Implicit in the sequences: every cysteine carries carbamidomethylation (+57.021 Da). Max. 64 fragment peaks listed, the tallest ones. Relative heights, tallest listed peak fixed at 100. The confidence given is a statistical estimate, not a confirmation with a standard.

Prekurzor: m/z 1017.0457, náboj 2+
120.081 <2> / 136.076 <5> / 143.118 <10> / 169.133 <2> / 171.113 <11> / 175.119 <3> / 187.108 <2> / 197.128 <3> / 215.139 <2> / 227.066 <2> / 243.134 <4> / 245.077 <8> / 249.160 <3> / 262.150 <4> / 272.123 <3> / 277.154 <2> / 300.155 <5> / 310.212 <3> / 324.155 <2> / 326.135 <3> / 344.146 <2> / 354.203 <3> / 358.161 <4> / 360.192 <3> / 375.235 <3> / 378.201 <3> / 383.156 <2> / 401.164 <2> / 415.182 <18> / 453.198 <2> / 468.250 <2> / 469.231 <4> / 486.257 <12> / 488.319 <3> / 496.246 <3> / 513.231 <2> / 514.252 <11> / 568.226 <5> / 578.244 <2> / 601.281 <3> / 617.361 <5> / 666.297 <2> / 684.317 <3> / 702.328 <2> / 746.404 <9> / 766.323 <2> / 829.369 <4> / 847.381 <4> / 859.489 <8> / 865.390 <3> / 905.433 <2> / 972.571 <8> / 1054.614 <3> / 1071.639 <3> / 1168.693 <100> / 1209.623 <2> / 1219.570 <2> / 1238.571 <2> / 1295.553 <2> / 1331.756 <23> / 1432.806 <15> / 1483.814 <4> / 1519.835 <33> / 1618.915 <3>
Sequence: GLEDVSTYPVLIEELLSR
Confidence: near certain
Lower-ranked matches: none in contention
Modifications: none; Chemical formula: C91H149N21O31; Precursor error: +2.0 ppm; Intensity explained: 84%; Cleavages seen: 16 of 17; Order taken from the database: G1-L2
Assignments:
y1+ 175.119
y2+ 262.150
y3+ 375.235
y4+ 488.319
y5+ 617.361
y6+ 746.404
y7+ 859.489
y8+ 972.571
y9+ 1071.639
y10+ 1168.693
y11+ 1331.756
y12+ 1432.806
y13+ 1519.835
y14+ 1618.915
b2+ 171.113
b3+ 300.155
b4+ 415.182
b5+ 514.252
b6+ 601.281
b7+ 702.328
b8+ 865.390
y9-NH3+ 1054.614
b7-H2O+ 684.317
b8-H2O+ 847.381
a2+ 143.118
a5+ 486.257
internal PV-CO 169.133
internal VS 187.108
internal PV 197.128
internal LE-CO 215.139
internal ED-H2O 227.066
internal LE 243.134
internal ED 245.077
internal PVL 310.212
internal EDV-H2O 326.135
internal EDV 344.146
internal LED 358.161
internal YPV 360.192
Imm-Y 136.076

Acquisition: The analysed material came from Homo sapiens. Fragmentation method: HCD.